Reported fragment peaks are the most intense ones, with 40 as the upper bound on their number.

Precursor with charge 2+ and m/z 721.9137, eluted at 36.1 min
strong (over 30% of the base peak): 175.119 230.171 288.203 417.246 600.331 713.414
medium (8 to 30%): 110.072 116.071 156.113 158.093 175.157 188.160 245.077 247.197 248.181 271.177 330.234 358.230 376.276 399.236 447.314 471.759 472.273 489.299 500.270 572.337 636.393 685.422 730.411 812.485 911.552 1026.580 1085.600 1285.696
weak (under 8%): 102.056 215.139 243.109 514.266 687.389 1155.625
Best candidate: [TMT6plex]-QNQIVVDEIR
Certainty: almost certain, 99%
Other possibilities: none
Error: +2.5 ppm; Share of listed intensity explained: 75%; Bond coverage: 9 of 9; Protein: Myeloperoxidase (Mpo, P11247); Neutral mass: 1441.813 Da
Assignments: 102.056 (E immonium), 158.093 (y1-NH3), 175.119 (y1), 230.171 (cleaved tag), 243.109 (internal NQ), 245.077 (internal DE), 271.177 (y2-NH3), 288.203 (y2), 330.234 (a1), 358.230 (b1), 399.236 (y3-H2O), 417.246 (y3), 472.273 (b2), 514.266 (y4-H2O), 572.337 (a3), 600.331 (b3), 685.422 (a4), 713.414 (b4), 730.411 (y6), 812.485 (b5), 911.552 (b6), 1026.580 (b7), 1085.600 (y9), 1155.625 (b8)

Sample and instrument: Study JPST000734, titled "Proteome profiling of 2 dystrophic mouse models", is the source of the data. This sample is of Mus musculus origin. Sample details: strain: C57BL/6 background; material: tibialis anterior muscle; health: mixed: healthy and Duchenne muscular dystrophy models; time: 80 weeks of age; multiplexed genotypes: wild type, mdx, mdx52 (3 mice each); fraction: IEF fraction 41. The peptides come from proteins digested with trypsin. Spectra were recorded on Q Exactive using HCD fragmentation.